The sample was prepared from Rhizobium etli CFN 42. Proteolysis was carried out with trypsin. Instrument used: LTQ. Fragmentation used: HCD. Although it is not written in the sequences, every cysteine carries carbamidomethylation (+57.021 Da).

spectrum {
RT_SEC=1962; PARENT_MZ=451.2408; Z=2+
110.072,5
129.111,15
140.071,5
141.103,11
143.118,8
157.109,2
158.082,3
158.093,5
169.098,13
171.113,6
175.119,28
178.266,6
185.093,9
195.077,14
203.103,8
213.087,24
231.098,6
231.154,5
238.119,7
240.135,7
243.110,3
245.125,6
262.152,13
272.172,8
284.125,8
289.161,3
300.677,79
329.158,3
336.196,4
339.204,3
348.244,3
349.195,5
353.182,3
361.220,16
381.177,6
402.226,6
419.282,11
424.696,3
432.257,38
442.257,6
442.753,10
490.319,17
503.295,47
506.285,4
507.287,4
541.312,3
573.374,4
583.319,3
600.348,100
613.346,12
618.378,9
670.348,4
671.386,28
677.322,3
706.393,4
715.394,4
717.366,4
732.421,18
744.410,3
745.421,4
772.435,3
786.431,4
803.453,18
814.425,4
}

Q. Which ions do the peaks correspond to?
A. y6 (600.348), y6^2+ (300.677), y5 (503.295), y4 (432.257), y1 (175.119), y7 (671.386), b2-18 (213.087), y3 (361.220), y2 (262.152), int(AP) (169.098), int(AP-28) (141.103), int(AV-28) (143.118), a2 (203.103), b3-18 (284.125), int(APA) (240.135), b2 (231.098), b4-18 (381.177), int(AV) (171.113), y2-17 (245.125), y1-17 (158.093), y7^2+ (336.196), y6-17 (583.319), int(PAAV) (339.204), y8 (772.435), y1-18 (157.109)

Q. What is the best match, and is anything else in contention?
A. ETAPAAVSR
Match probability: 0.99

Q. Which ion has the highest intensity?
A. For m/z 600.348, the assignment is y6: the last 6 residues (PAAVSR), charge 1+.

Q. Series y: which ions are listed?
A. y1, y2, y3, y4, y5, y6, y7 and y8.